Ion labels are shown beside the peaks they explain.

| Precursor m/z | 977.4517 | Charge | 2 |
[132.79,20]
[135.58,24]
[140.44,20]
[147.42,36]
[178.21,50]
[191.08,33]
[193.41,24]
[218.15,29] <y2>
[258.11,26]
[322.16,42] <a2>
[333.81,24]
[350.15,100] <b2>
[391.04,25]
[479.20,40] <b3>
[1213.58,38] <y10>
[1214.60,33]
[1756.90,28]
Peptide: YWEYVYEDTM[Oxidation]NLIAK (confidence 90%)
PTMs: oxidation on M10
Calculated monoisotopic mass: 1952.8866 Da
Precursor error: +1.1 ppm
Bonds covered: 4 of 14
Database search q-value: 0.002
Observed mass: 1952.889 Da
Order taken from the database: Y1-W2, Y4-V5, Y6-I13, A14-K15

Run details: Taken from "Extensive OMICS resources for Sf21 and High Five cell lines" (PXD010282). The study covers Spodoptera frugiperda and Trichoplusia ni. Recorded for this sample: strain: High Five; material: cells; extract: tryptic peptides, high pH reversed-phase prefractionated; method: MaxQuant Andromeda peak list, HCD FTMS. Digestion protease: trypsin. Charge deconvolution was applied to those fragments whose charge was readable.